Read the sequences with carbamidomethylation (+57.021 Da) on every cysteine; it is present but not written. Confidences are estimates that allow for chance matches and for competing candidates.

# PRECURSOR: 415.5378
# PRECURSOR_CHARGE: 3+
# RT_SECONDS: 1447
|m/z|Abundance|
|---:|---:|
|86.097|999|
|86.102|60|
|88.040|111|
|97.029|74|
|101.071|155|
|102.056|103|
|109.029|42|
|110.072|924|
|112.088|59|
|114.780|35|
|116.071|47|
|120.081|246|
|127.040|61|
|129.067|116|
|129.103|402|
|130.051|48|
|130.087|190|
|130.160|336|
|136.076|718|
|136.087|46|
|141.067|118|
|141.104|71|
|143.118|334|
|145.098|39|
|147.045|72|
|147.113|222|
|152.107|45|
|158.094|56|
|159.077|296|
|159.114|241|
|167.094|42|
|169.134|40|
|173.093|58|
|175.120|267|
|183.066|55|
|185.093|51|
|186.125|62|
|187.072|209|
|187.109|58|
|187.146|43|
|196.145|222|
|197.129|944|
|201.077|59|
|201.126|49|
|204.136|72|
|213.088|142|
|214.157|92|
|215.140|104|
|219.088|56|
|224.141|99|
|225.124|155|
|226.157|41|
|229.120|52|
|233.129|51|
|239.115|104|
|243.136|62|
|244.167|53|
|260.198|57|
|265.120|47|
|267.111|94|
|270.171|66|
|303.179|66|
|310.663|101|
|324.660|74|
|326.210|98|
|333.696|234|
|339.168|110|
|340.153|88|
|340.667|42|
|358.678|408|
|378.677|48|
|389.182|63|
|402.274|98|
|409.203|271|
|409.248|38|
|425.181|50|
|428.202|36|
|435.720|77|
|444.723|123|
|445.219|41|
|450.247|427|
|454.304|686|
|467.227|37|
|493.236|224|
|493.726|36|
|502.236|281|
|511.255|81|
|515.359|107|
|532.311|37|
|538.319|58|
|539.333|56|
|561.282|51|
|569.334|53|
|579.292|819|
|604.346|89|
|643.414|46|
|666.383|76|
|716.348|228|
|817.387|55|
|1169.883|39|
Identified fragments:
175.120  y1
303.179  y2
450.247  y3
579.292  y4
716.348  y5
358.678  y5^2
409.203  y6^2
444.723  y7^2
502.236  y8^2
158.094  y1-NH3
561.282  y4-H2O
435.720  y7-H2O^2
493.726  y8-NH3^2
224.141  b2-H2O
225.124  b2-NH3
339.168  b3-H2O
340.153  b3-NH3
511.255  b5-H2O
324.660  b6-H2O^2
389.182  b7-H2O^2
101.071  a1
214.157  a2
145.098  int(AT-CO)
159.077  int(DA-CO)
173.093  int(AT)
187.072  int(DA)
201.126  int(LD-CO)
229.120  int(LD)
239.115  int(TH)
267.111  int(HE)
425.181  int(DATH)
86.097  L/I immonium
88.040  D immonium
102.056  E immonium
110.072  H immonium
112.088  R-NH3 immonium
120.081  F immonium
Assignment: QLDATHEFQR
Confidence: very high, 99%
Other candidates: none found
Molecular formula: C53H81N17O18
Monoisotopic mass: 1243.5945 Da
Backbone bonds with an ion: 8 of 9

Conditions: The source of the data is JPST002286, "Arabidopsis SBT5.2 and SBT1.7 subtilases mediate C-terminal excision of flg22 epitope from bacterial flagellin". Apoplastic fluid or o-chlorophenol-extracted culture medium proteins (or gel pieces) reduced with TCEP, alkylated, Lys-C/trypsin digested, C18 desalted; flagellin digests extracted without trypsin. Nano-LC C18, Q Exactive DDA, HCD top10. The sample: organism: Arabidopsis thaliana; strain: Columbia; material: submerged culture medium; genotype: wild type; medium: B5 liquid medium with 1% sucrose; extract: Lys-C/trypsin digest. Protease for the digest: trypsin. Spectra from Q Exactive, fragmentation method HCD.